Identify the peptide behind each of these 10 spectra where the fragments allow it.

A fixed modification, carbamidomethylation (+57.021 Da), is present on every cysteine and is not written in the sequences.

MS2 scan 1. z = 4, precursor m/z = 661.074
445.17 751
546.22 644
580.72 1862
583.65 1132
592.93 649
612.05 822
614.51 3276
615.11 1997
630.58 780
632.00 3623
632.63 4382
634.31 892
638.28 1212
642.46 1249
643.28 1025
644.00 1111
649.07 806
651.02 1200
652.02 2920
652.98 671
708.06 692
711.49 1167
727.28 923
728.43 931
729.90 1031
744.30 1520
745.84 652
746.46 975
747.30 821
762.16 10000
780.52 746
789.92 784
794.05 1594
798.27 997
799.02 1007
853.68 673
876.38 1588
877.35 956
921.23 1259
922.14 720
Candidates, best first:
  LGLVSSVAAPPEGEDEKAAAGGGGGGGDGR with an M+3 precursor: 30%
Observed mass: 2640.267 Da (M+3 peak)
Fragment assignments:
445.17 751 "unassigned"
546.22 644 "unassigned"
580.72 1862 "unassigned"
583.65 1132 "unassigned"
592.93 649 "unassigned"
612.05 822 "unassigned"
614.51 3276 "y21+++"
615.11 1997 "y8-NH3+"
630.58 780 "unassigned"
632.00 3623 "y8+"
632.63 4382 "unassigned"
634.31 892 "unassigned"
638.28 1212 "unassigned"
642.46 1249 "unassigned"
643.28 1025 "unassigned"
644.00 1111 "unassigned"
649.07 806 "unassigned"
651.02 1200 "unassigned"
652.02 2920 "unassigned"
652.98 671 "unassigned"
708.06 692 "unassigned"
711.49 1167 "unassigned"
727.28 923 "b8+"
728.43 931 "unassigned"
729.90 1031 "unassigned"
744.30 1520 "unassigned"
745.84 652 "unassigned"
746.46 975 "unassigned"
747.30 821 "unassigned"
762.16 10000 "unassigned"
780.52 746 "unassigned"
789.92 784 "unassigned"
794.05 1594 "unassigned"
798.27 997 "b9+"
799.02 1007 "unassigned"
853.68 673 "unassigned"
876.38 1588 "unassigned"
877.35 956 "unassigned"
921.23 1259 "y21++"
922.14 720 "unassigned"

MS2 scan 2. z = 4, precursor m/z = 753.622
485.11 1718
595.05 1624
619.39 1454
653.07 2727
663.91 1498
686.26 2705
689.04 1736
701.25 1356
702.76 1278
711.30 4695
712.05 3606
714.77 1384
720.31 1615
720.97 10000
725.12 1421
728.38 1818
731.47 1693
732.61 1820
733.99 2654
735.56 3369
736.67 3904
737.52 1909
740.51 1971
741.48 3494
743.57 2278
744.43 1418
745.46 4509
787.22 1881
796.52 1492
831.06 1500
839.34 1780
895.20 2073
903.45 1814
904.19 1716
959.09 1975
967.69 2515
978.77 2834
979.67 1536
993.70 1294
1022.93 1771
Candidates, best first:
  QHQDGQQQQQQQQPNIKPPAAAAATN(deam)GK: 40%
  QHQDGQQQQQQQQPN(deam)IKPPAAAAATNGK: 5%
Observed mass: 3010.459 Da
Fragment assignments, taking the likeliest candidate:
485.11 1718 "unassigned"
595.05 1624 "unassigned"
619.39 1454 "unassigned"
653.07 2727 "unassigned"
663.91 1498 "unassigned"
686.26 2705 "unassigned"
689.04 1736 "unassigned"
701.25 1356 "unassigned"
702.76 1278 "unassigned"
711.30 4695 "y15++"
712.05 3606 "unassigned"
714.77 1384 "unassigned"
720.31 1615 "unassigned"
720.97 10000 "unassigned"
725.12 1421 "unassigned"
728.38 1818 "unassigned"
731.47 1693 "unassigned"
732.61 1820 "unassigned"
733.99 2654 "unassigned"
735.56 3369 "unassigned"
736.67 3904 "unassigned"
737.52 1909 "unassigned"
740.51 1971 "unassigned"
741.48 3494 "unassigned"
743.57 2278 "unassigned"
744.43 1418 "unassigned"
745.46 4509 "unassigned"
787.22 1881 "unassigned"
796.52 1492 "unassigned"
831.06 1500 "unassigned"
839.34 1780 "y17++"
895.20 2073 "unassigned"
903.45 1814 "y18++"
904.19 1716 "unassigned"
959.09 1975 "unassigned"
967.69 2515 "y19++"
978.77 2834 "unassigned"
979.67 1536 "unassigned"
993.70 1294 "unassigned"
1022.93 1771 "unassigned"

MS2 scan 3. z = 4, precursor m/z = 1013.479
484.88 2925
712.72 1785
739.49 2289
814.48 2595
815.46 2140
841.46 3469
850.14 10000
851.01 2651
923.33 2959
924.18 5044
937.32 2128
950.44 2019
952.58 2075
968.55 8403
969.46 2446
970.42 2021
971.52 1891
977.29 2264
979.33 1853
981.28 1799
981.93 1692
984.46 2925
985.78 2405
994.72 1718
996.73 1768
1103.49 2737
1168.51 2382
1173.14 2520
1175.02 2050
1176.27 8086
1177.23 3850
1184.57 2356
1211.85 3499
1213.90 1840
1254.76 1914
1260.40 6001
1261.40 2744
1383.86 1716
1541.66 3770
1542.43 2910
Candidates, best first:
  RAQQQQQQQSGSSGGAAPQSQQQSQQQSQPQSQQQPR with an M+2 precursor: 50%
Observed mass: 4049.887 Da (M+2 peak)
Fragment assignments:
484.88 2925 "y8++"
712.72 1785 "unassigned"
739.49 2289 "unassigned"
814.48 2595 "b16++"
815.46 2140 "unassigned"
841.46 3469 "unassigned"
850.14 10000 "b17++"
851.01 2651 "unassigned"
923.33 2959 "unassigned"
924.18 5044 "unassigned"
937.32 2128 "unassigned"
950.44 2019 "y8-H2O+"
952.58 2075 "unassigned"
968.55 8403 "y8+"
969.46 2446 "y8+ iso1"
970.42 2021 "unassigned"
971.52 1891 "unassigned"
977.29 2264 "unassigned"
979.33 1853 "unassigned"
981.28 1799 "unassigned"
981.93 1692 "unassigned"
984.46 2925 "unassigned"
985.78 2405 "unassigned"
994.72 1718 "unassigned"
996.73 1768 "unassigned"
1103.49 2737 "unassigned"
1168.51 2382 "unassigned"
1173.14 2520 "unassigned"
1175.02 2050 "unassigned"
1176.27 8086 "y20++"
1177.23 3850 "unassigned"
1184.57 2356 "unassigned"
1211.85 3499 "y21++"
1213.90 1840 "unassigned"
1254.76 1914 "unassigned"
1260.40 6001 "unassigned"
1261.40 2744 "unassigned"
1383.86 1716 "unassigned"
1541.66 3770 "b29++"
1542.43 2910 "unassigned"

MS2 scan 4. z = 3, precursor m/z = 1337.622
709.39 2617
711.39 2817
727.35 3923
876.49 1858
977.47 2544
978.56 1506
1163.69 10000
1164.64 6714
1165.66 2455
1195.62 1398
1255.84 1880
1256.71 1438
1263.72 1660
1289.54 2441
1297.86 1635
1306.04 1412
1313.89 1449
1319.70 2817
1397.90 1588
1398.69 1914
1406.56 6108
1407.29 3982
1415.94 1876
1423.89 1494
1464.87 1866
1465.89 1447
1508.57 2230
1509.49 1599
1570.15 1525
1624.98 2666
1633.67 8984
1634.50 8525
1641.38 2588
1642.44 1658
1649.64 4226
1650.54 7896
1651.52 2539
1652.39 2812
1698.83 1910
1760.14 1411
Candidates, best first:
  M(ox)TPQ(deam)LGVPPEECGAAVAAESSTGTWTTVWTDGLTSLDR with an M+2 precursor: 50%
Observed mass: 4009.844 Da (M+2 peak)
Fragment assignments:
709.39 2617 "unassigned"
711.39 2817 "unassigned"
727.35 3923 "b7-NH3+"
876.49 1858 "y8+"
977.47 2544 "y9+"
978.56 1506 "y9+ iso1"
1163.69 10000 "y10+"
1164.64 6714 "y10+ iso1"
1165.66 2455 "unassigned"
1195.62 1398 "unassigned"
1255.84 1880 "unassigned"
1256.71 1438 "unassigned"
1263.72 1660 "unassigned"
1289.54 2441 "unassigned"
1297.86 1635 "unassigned"
1306.04 1412 "unassigned"
1313.89 1449 "unassigned"
1319.70 2817 "unassigned"
1397.90 1588 "unassigned"
1398.69 1914 "unassigned"
1406.56 6108 "unassigned"
1407.29 3982 "y27++"
1415.94 1876 "unassigned"
1423.89 1494 "b28++"
1464.87 1866 "y13+"
1465.89 1447 "y13+ iso1"
1508.57 2230 "unassigned"
1509.49 1599 "unassigned"
1570.15 1525 "unassigned"
1624.98 2666 "unassigned"
1633.67 8984 "y31++"
1634.50 8525 "unassigned"
1641.38 2588 "unassigned"
1642.44 1658 "unassigned"
1649.64 4226 "unassigned"
1650.54 7896 "y14+"
1651.52 2539 "y14+ iso1"
1652.39 2812 "unassigned"
1698.83 1910 "unassigned"
1760.14 1411 "unassigned"

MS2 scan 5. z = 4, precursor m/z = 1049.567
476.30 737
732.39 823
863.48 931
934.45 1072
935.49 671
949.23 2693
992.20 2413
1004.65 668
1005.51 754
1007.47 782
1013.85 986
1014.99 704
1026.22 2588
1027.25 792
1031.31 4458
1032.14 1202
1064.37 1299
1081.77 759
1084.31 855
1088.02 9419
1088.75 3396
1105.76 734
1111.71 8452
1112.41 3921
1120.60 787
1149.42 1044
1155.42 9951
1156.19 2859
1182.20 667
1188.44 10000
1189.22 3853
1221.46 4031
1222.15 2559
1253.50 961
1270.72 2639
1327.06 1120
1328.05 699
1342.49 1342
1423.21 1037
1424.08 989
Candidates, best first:
  GISEFVVMAADTEPIEILLHLPLLAEDKNVPYVFVPSK with an M+1 precursor: 65%
Observed mass: 4194.239 Da (M+1 peak)
Fragment assignments:
476.30 737 "unassigned"
732.39 823 "b7+"
863.48 931 "b8+"
934.45 1072 "b9+"
935.49 671 "b9+ iso1"
949.23 2693 "unassigned"
992.20 2413 "y26+++"
1004.65 668 "unassigned"
1005.51 754 "b10+"
1007.47 782 "unassigned"
1013.85 986 "unassigned"
1014.99 704 "unassigned"
1026.22 2588 "unassigned"
1027.25 792 "unassigned"
1031.31 4458 "unassigned"
1032.14 1202 "unassigned"
1064.37 1299 "unassigned"
1081.77 759 "unassigned"
1084.31 855 "unassigned"
1088.02 9419 "y29+++"
1088.75 3396 "unassigned"
1105.76 734 "unassigned"
1111.71 8452 "y30+++"
1112.41 3921 "unassigned"
1120.60 787 "b11+"
1149.42 1044 "y10+"
1155.42 9951 "unassigned"
1156.19 2859 "unassigned"
1182.20 667 "unassigned"
1188.44 10000 "b22++"
1189.22 3853 "unassigned"
1221.46 4031 "b12+"
1222.15 2559 "unassigned"
1253.50 961 "y22++"
1270.72 2639 "unassigned"
1327.06 1120 "unassigned"
1328.05 699 "unassigned"
1342.49 1342 "unassigned"
1423.21 1037 "y25++"
1424.08 989 "unassigned"

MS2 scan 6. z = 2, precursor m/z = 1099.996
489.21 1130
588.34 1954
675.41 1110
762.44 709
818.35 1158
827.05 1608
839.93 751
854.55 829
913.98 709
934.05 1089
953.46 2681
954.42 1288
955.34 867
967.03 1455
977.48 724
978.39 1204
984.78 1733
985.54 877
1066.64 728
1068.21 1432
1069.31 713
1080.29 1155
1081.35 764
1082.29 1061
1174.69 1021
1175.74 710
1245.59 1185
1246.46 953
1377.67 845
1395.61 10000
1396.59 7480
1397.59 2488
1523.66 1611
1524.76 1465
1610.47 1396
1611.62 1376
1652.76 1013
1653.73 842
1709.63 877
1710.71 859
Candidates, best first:
  AMEVDEKPTEDYSDVGGLDK with an M+1 precursor: 90%
Observed mass: 2197.977 Da (M+1 peak)
Fragment assignments:
489.21 1130 "y5+"
588.34 1954 "y6+"
675.41 1110 "b6+"
762.44 709 "y14++"
818.35 1158 "unassigned"
827.05 1608 "y15++"
839.93 751 "unassigned"
854.55 829 "unassigned"
913.98 709 "unassigned"
934.05 1089 "y17++"
953.46 2681 "y9+"
954.42 1288 "y9+ iso1"
955.34 867 "unassigned"
967.03 1455 "unassigned"
977.48 724 "unassigned"
978.39 1204 "unassigned"
984.78 1733 "unassigned"
985.54 877 "unassigned"
1066.64 728 "unassigned"
1068.21 1432 "unassigned"
1069.31 713 "unassigned"
1080.29 1155 "unassigned"
1081.35 764 "unassigned"
1082.29 1061 "unassigned"
1174.69 1021 "unassigned"
1175.74 710 "unassigned"
1245.59 1185 "b11+"
1246.46 953 "b11+ iso1"
1377.67 845 "y13-H2O+"
1395.61 10000 "y13+"
1396.59 7480 "y13+ iso1"
1397.59 2488 "unassigned"
1523.66 1611 "y14+"
1524.76 1465 "y14+ iso1"
1610.47 1396 "unassigned"
1611.62 1376 "unassigned"
1652.76 1013 "y15+"
1653.73 842 "y15+ iso1"
1709.63 877 "b15+"
1710.71 859 "b15+ iso1"

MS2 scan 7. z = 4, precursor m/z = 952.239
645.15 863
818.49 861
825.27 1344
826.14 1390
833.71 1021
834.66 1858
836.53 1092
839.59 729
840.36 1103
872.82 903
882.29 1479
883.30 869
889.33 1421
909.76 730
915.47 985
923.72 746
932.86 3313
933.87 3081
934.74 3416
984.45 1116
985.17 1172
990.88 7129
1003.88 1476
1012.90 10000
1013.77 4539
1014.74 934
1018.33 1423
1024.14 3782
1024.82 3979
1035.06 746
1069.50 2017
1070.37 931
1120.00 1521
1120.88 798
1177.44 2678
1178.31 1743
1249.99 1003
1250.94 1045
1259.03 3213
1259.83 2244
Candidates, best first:
  LTTTNGFTPQQVYDTLCSQTVELVLTAHPTQALR with an M+2 precursor: 55%
  LTTTNGFTPQQVYDTLCSQTVELVLTAHPTQ(deam)ALR with an M+1 precursor: 20%
  LTTTNGFTPQQVYDTLCSQ(deam)TVELVLTAHPTQALR with an M+1 precursor: 15%
Observed mass: 3804.927 Da (M+2 peak)
Fragment assignments, taking the likeliest candidate:
645.15 863 "unassigned"
818.49 861 "b8-H2O+"
825.27 1344 "unassigned"
826.14 1390 "unassigned"
833.71 1021 "unassigned"
834.66 1858 "unassigned"
836.53 1092 "b8+"
839.59 729 "y22+++"
840.36 1103 "unassigned"
872.82 903 "y23+++"
882.29 1479 "unassigned"
883.30 869 "unassigned"
889.33 1421 "unassigned"
909.76 730 "unassigned"
915.47 985 "b9-H2O+ or y24+++"
923.72 746 "y17-H2O++"
932.86 3313 "y17++"
933.87 3081 "unassigned"
934.74 3416 "unassigned"
984.45 1116 "unassigned"
985.17 1172 "unassigned"
990.88 7129 "unassigned"
1003.88 1476 "unassigned"
1012.90 10000 "y18++"
1013.77 4539 "unassigned"
1014.74 934 "unassigned"
1018.33 1423 "unassigned"
1024.14 3782 "y27+++"
1024.82 3979 "unassigned"
1035.06 746 "unassigned"
1069.50 2017 "y19++ or b19-H2O++"
1070.37 931 "unassigned"
1120.00 1521 "y20++ or b20-H2O++"
1120.88 798 "unassigned"
1177.44 2678 "y21++"
1178.31 1743 "unassigned"
1249.99 1003 "unassigned"
1250.94 1045 "unassigned"
1259.03 3213 "y22++"
1259.83 2244 "unassigned"

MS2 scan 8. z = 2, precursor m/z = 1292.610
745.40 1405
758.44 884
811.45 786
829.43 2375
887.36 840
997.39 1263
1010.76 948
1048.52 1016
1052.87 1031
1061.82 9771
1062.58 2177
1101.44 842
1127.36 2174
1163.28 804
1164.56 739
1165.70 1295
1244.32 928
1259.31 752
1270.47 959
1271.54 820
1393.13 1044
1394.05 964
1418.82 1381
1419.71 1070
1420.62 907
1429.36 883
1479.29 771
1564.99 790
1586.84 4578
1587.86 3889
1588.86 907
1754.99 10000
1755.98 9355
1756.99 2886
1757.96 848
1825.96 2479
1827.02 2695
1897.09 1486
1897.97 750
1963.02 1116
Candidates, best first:
  GMAAMPGAAAPAPAMPTTTAAGGGGGGAGAGK with an M+1 precursor: 90%
Observed mass: 2583.205 Da (M+1 peak)
Fragment assignments:
745.40 1405 "y11+"
758.44 884 "b9+"
811.45 786 "b10-H2O+"
829.43 2375 "b10+"
887.36 840 "y13+"
997.39 1263 "b12+"
1010.76 948 "unassigned"
1048.52 1016 "unassigned"
1052.87 1031 "unassigned"
1061.82 9771 "y27++"
1062.58 2177 "unassigned"
1101.44 842 "unassigned"
1127.36 2174 "y28++"
1163.28 804 "unassigned"
1164.56 739 "unassigned"
1165.70 1295 "b14+"
1244.32 928 "unassigned"
1259.31 752 "unassigned"
1270.47 959 "unassigned"
1271.54 820 "unassigned"
1393.13 1044 "unassigned"
1394.05 964 "unassigned"
1418.82 1381 "y18+"
1419.71 1070 "y18+ iso1"
1420.62 907 "unassigned"
1429.36 883 "unassigned"
1479.29 771 "unassigned"
1564.99 790 "unassigned"
1586.84 4578 "y20+"
1587.86 3889 "y20+ iso1"
1588.86 907 "unassigned"
1754.99 10000 "y22+"
1755.98 9355 "y22+ iso1"
1756.99 2886 "unassigned"
1757.96 848 "unassigned"
1825.96 2479 "y23+"
1827.02 2695 "y23+ iso1"
1897.09 1486 "y24+"
1897.97 750 "y24+ iso1"
1963.02 1116 "unassigned"

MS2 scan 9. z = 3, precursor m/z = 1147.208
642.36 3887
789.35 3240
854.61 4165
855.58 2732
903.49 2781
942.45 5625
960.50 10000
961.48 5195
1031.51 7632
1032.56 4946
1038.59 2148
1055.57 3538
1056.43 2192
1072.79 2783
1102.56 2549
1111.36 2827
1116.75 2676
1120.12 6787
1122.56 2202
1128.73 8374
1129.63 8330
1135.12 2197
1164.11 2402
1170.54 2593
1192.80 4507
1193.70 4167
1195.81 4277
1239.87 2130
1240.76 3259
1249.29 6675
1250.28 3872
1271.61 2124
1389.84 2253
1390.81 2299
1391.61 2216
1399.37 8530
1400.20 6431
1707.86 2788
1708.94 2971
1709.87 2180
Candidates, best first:
  AEATDVANAVLDGTDCVM(ox)LSGETAAGNFPVEAVK with an M+1 precursor: 90%
Observed mass: 3438.602 Da (M+1 peak)
Fragment assignments:
642.36 3887 "y6+"
789.35 3240 "y7+"
854.61 4165 "unassigned"
855.58 2732 "unassigned"
903.49 2781 "y8+"
942.45 5625 "b10+"
960.50 10000 "y9+"
961.48 5195 "y9+ iso1"
1031.51 7632 "y10+"
1032.56 4946 "y10+ iso1"
1038.59 2148 "b11-NH3+"
1055.57 3538 "b11+"
1056.43 2192 "b11+ iso1"
1072.79 2783 "unassigned"
1102.56 2549 "y11+"
1111.36 2827 "unassigned"
1116.75 2676 "unassigned"
1120.12 6787 "unassigned"
1122.56 2202 "unassigned"
1128.73 8374 "unassigned"
1129.63 8330 "unassigned"
1135.12 2197 "y22++"
1164.11 2402 "unassigned"
1170.54 2593 "b12+"
1192.80 4507 "y23++"
1193.70 4167 "unassigned"
1195.81 4277 "b24-H2O++"
1239.87 2130 "b25++ or y24-H2O++"
1240.76 3259 "unassigned"
1249.29 6675 "y24++"
1250.28 3872 "unassigned"
1271.61 2124 "unassigned"
1389.84 2253 "y14+"
1390.81 2299 "unassigned"
1391.61 2216 "unassigned"
1399.37 8530 "b28++"
1400.20 6431 "unassigned"
1707.86 2788 "unassigned"
1708.94 2971 "unassigned"
1709.87 2180 "unassigned"

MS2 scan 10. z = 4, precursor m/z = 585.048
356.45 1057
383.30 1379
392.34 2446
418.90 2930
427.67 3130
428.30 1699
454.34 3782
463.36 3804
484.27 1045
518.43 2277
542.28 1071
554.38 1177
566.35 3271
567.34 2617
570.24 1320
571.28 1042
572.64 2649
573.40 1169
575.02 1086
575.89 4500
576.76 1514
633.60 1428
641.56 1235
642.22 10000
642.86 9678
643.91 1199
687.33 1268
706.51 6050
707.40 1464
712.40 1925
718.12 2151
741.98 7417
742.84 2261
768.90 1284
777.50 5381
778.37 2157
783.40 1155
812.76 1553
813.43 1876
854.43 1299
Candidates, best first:
  LATAAAAAAAAAQPDQQQQQQQR with an M+1 precursor: 90%
Observed mass: 2336.163 Da (M+1 peak)
Fragment assignments:
356.45 1057 "unassigned"
383.30 1379 "unassigned"
392.34 2446 "unassigned"
418.90 2930 "b11-H2O++"
427.67 3130 "b11++"
428.30 1699 "b5+"
454.34 3782 "b12-H2O++"
463.36 3804 "b12++"
484.27 1045 "unassigned"
518.43 2277 "b13-H2O++"
542.28 1071 "y4-NH3+ or a7+"
554.38 1177 "unassigned"
566.35 3271 "unassigned"
567.34 2617 "unassigned"
570.24 1320 "b7+"
571.28 1042 "unassigned"
572.64 2649 "unassigned"
573.40 1169 "unassigned"
575.02 1086 "unassigned"
575.89 4500 "b14++"
576.76 1514 "unassigned"
633.60 1428 "b15++"
641.56 1235 "unassigned"
642.22 10000 "y10++"
642.86 9678 "unassigned"
643.91 1199 "unassigned"
687.33 1268 "y5+"
706.51 6050 "y11++"
707.40 1464 "unassigned"
712.40 1925 "b9+"
718.12 2151 "unassigned"
741.98 7417 "y12++"
742.84 2261 "unassigned"
768.90 1284 "unassigned"
777.50 5381 "y13++"
778.37 2157 "unassigned"
783.40 1155 "b10+"
812.76 1553 "y14++"
813.43 1876 "unassigned"
854.43 1299 "b11+"

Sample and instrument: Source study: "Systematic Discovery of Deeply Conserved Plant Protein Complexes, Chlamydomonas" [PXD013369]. The sample comes from Chlamydomonas reinhardtii. Native lysis (liquid N2 grinding, freeze-thaw, NP40 buffer, sonication) or CelLytic PN nuclear extraction; SEC (BioSep-SEC-s4000) or mixed-bed ion exchange (PolyWAX-PolyWAX-PolyCAT); trypsin digestion (SP3 or in solution); C18 desalting; 75 min topspeed CID LC-MS/MS on Orbitrap Fusion or Fusion Lumos. Protein digestion was performed with trypsin. MS2 resolution: low (0.5 m/z tolerance).